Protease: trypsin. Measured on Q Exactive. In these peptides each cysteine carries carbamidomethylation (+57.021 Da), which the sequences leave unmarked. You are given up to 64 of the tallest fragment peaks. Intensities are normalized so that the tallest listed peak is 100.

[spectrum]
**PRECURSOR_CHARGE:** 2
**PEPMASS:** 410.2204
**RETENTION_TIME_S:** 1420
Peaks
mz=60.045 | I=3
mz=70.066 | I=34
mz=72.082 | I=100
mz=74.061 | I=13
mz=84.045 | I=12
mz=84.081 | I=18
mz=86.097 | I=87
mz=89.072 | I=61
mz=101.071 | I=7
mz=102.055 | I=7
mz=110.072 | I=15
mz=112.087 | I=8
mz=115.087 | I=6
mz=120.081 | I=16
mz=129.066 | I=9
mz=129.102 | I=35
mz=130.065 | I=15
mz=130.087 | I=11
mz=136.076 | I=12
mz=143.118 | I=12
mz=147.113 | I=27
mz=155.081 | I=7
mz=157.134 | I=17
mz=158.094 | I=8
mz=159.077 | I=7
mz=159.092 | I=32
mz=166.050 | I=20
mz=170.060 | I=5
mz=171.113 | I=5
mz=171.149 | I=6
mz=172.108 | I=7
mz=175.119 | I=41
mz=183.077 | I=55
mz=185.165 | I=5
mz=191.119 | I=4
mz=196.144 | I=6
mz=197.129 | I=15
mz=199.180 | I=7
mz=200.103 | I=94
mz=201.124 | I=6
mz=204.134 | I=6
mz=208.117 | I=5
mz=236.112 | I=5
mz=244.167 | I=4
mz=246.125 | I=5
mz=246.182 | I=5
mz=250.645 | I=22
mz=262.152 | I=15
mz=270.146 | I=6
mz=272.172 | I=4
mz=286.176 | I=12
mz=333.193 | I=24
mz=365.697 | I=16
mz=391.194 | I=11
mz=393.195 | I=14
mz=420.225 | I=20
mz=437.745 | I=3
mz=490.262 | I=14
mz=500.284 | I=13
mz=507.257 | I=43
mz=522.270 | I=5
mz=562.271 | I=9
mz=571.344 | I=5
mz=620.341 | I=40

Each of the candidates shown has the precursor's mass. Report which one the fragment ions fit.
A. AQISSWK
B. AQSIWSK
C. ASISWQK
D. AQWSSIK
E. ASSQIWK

Final answer: A, AQISSWK.

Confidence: very high
Fragment assignments: 60.045: imm(S); 84.045: imm(Q-NH3); 84.081: imm(K-NH3); 86.097: imm(L/I); 101.071: imm(Q); 129.102: y1-H2O; 130.087: y1-NH3; 147.113: y1; 159.092: imm(W); 172.108: a2; 183.077: b2-NH3; 200.103: b2; 333.193: y2; 365.697: y6-H2O^2+; 420.225: y3; 507.257: y4; 620.341: y5